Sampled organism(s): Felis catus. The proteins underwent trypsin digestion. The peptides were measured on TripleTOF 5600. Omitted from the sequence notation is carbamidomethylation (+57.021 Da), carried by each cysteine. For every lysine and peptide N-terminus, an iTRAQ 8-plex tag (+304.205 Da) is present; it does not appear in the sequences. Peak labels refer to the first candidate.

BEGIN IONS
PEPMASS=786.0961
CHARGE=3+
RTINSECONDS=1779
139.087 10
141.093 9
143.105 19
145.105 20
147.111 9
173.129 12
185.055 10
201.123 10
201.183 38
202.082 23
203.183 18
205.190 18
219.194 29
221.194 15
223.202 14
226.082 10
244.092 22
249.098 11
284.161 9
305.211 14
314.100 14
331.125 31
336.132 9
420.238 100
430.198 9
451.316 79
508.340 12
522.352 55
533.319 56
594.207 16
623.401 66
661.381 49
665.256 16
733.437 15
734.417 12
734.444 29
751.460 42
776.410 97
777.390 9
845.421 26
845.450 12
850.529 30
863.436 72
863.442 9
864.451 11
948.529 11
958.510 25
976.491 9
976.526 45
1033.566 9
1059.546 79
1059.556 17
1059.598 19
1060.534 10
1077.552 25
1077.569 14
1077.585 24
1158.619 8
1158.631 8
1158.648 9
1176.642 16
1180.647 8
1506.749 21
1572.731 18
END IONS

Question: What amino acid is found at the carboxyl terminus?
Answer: K, lysine.

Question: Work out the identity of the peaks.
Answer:
y1 +K	451.316
y2 +A	522.352
y3 +T	623.401
y4 +Q	751.460
y5 +V	850.529
y8 +SNE	1180.647
b1 +D	420.238
b2 +I	533.319
b3 +Q	661.381
b4 +D	776.410
b5 +S	863.442
b6 +L	976.526
b7 +T	1077.569
b8 +V	1176.642
b11 +SNE	1506.749
y4-H2O	733.437
y4-NH3	734.444
b5-H2O	845.421
b6-H2O	958.510
b7-H2O	1059.556
b7-NH3	1060.534
b8-H2O	1158.631
a6	948.529
SL-CO internal	173.129
SL internal	201.123
SN internal	202.082
QD internal	244.092
QDS internal	331.125
whole tag	305.211

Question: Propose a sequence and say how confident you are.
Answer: {"DIQDSLTVSNEVQTAK": "99%"}

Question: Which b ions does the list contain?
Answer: b1, b2, b3, b4, b5, b6, b7, b8 and b11.

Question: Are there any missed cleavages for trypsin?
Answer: None.

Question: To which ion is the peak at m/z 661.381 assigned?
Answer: The ion at m/z 661.381 is b3, corresponding to the first 3 residues (DIQ), charge 1+.

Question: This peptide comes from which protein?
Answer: F-actin-capping protein subunit alpha-2 (CAPZA2, A0M8S9), residues 211 to 226.